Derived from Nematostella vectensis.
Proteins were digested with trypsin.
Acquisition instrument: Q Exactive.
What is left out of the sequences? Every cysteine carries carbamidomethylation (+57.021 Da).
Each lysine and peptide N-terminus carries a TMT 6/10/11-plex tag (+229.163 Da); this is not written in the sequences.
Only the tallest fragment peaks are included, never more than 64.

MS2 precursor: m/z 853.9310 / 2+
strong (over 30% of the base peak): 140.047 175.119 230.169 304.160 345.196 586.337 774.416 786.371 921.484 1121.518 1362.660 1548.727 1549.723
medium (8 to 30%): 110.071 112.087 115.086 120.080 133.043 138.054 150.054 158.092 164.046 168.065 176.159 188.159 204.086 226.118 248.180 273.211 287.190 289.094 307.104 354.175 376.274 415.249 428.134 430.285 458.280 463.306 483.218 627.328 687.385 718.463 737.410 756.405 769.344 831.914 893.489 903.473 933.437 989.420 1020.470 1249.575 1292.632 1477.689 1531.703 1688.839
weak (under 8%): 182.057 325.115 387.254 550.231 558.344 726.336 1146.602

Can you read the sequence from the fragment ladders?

Precursor m/z 853.9310, charge 2+, neutral mass 1705.847 Da.

y ladder from the C-terminus, baseline water + proton = 19.018:
y1 175.119: +156.101 = R
y2 304.160: +129.041 = E
y? 786.371: +482.211 = a gap that this step does not resolve
y? 933.437: +147.066 = F
y? 1020.470: +87.033 = S
y? 1121.518: +101.048 = T
y? 1249.575: +128.057 = Q
y? 1362.660: +113.085 = L/I
Gap from the last y ion to MH+: 344.19 = D with the terminal +229.16

b ions in order from the N-terminus, measured from a proton (1.007):
b1 345.196: +344.189 = D with the terminal +229.16
b2 458.280: +113.084 = L/I
b3 586.337: +128.057 = Q
b4 687.385: +101.048 = T
b5 774.416: +87.031 = S
b6 921.484: +147.068 = F
b8 1146.602: +225.118 = a gap, perhaps P + Q

b 1146.602 plus y 304.160 differs from the neutral mass plus two protons by 257.10 = a gap, perhaps A + W, or C(+57.02) + P, or E + Q

These steps get as far as DLQTSF(225.118 Da)(257.10 Da)ER, leaving the gaps open. Each L may be isoleucine.

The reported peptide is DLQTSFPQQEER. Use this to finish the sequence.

225.118: PQ, 225.111 by calculation
257.10: QE, 257.101 by calculation
The whole peptide comes to 1705.847 Da, against 1705.847 measured.

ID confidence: 0.99
Fragment matches: y1 = 175.119; y2 = 304.160; y6 = 786.371; y7 = 933.437; y8 = 1020.470; y9 = 1121.518; y10 = 1249.575; y11 = 1362.660; b1 = 345.196; b2 = 458.280; b3 = 586.337; b4 = 687.385; b5 = 774.416; b6 = 921.484; b8 = 1146.602; y1-NH3 = 158.092; y6-NH3 = 769.344; b5-H2O = 756.405; b6-H2O = 903.473; a2 = 430.285; a3 = 558.344; a6 = 893.489; int. PQ = 226.118; int. PQQ = 354.175; int. PQQE = 483.218; R-NH3 immonium = 112.087; F immonium = 120.080; tag ion = 230.169